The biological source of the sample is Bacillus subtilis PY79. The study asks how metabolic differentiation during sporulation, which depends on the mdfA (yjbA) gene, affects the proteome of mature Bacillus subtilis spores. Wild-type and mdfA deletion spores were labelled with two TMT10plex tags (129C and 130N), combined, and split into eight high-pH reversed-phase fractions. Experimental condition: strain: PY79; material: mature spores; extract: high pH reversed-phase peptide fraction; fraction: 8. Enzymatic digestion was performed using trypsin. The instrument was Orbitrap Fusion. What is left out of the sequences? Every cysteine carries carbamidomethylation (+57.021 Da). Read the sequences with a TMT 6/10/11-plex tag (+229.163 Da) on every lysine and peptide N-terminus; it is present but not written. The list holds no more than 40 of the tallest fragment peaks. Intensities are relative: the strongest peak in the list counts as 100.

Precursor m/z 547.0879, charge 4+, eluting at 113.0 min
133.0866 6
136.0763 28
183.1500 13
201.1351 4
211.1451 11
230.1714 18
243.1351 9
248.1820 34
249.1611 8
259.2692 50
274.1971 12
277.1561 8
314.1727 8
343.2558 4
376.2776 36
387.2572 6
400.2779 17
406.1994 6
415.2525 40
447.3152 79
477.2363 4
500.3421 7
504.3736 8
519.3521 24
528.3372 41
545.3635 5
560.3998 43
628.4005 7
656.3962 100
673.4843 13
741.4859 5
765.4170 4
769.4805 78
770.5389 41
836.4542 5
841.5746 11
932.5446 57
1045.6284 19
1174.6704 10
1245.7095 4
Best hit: GGAIQIYLEAVAPLIAK
How sure: near certain, 99%
Next best: none
PTMs: only the fixed ones | Calculated mass: 2184.3288 Da | Explained intensity: 80% | Protein match: Spore coat protein SA (cotSA, P46915) | Protein positions: 18-34 | Species: Bacillus subtilis | Measured neutral mass: 2184.322 Da
Explained peaks:
* 136.08 = Imm-Y
* 183.15 = int. PL-CO
* 211.15 = int. PL
* 230.17 = intact tag
* 243.14 = int. LE
* 249.16 = int. IY-CO
* 277.16 = int. IY
* 314.17 = int. LEA
* 376.28 = y1
* 387.26 = a3
* 406.20 = int. YLE
* 415.25 = b3
* 447.32 = y2
* 477.24 = int. YLEA
* 500.34 = a4
* 528.34 = b4
* 560.40 = y3
* 628.40 = a5
* 656.40 = b5
* 673.48 = y4
* 741.49 = a6
* 769.48 = b6
* 770.54 = y5
* 841.57 = y6
* 932.54 = b7
* 1045.63 = b8
* 1174.67 = b9
* 1245.71 = b10